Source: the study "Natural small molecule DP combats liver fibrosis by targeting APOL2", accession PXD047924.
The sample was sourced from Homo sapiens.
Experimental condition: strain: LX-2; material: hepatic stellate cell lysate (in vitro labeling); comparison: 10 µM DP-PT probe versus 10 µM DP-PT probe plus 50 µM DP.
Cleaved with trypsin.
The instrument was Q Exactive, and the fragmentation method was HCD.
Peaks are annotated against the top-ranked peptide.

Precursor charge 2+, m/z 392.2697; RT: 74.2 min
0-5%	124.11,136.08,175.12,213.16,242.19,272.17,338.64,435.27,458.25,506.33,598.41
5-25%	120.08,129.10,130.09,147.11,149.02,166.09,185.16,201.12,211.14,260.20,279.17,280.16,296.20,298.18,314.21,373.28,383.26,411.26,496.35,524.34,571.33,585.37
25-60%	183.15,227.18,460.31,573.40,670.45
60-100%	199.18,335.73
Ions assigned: y1 +K (147.11); y2 +L (260.20); y3 +L (373.28); y4 +S (460.31); y5 +L (573.40); y6 +P (670.45); y6^2+ (335.73); b2 +LP (211.14); b4 +LS (411.26); b5 +L (524.34); y1-H2O (129.10); y1-NH3 (130.09); y2-H2O (242.19); b5-H2O (506.33); a2 (183.15); a5 (496.35); precursor-H2O^2+ (383.26); internal LL-CO (199.18); internal LS (201.12); internal LL (227.18); internal PLS-H2O (280.16); internal LSL-H2O (296.20); internal PLS (298.18); internal LSL (314.21)
Proposed peptide: LPLSLLK (high, 98%)
PTMs: none
Theoretical neutral mass: 782.5266 Da
Precursor error: -2.2 ppm
Explained intensity: 81%
Backbone bonds with an ion: 6 of 6
Observed mass: 782.525 Da